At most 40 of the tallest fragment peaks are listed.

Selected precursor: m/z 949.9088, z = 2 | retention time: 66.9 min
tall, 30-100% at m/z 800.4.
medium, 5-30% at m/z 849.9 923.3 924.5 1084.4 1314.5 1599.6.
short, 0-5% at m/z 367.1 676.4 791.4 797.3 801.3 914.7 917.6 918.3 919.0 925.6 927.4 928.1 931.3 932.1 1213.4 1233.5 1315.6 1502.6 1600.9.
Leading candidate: ISVPGMTEC[+57.0215]PNC[+57.0215]GEYK[+57.0215]
Confidence: unlikely, 20%
Other possibilities: ISVPGMTEC[+57.0215]PNC[+57.0215]GE[+57.0215]YK (unlikely, 15%); anything else (likely, 65%)
The site of the modification is ambiguous.
Fragment assignments under the best match: y2 (367.1) | y13-H2O(2+) (791.4) | y13(2+) (800.4) | y14(2+) (849.9) | y8 (1084.4) | y9 (1213.4) | y10 (1314.5) | y10 iso1 (1315.6) | y13 (1599.6)

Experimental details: Sampled organism(s): Staphylococcus aureus subsp. aureus str. Newman. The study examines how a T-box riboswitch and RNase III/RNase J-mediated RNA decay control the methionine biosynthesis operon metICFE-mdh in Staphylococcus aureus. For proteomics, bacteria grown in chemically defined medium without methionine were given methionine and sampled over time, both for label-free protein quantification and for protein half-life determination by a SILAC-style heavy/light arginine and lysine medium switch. Experimental condition: strain: Newman; material: cells; medium: chemically defined medium without methionine; treatment: methionine addition after methionine deprivation; dose: 10 mM methionine; time: 60 min after methionine addition; method: Orbitrap Elite, label-free. Proteins were proteolysed with trypsin. Peptide fragmentation: CID. Fragment masses are of low resolution, good to about 0.5 m/z.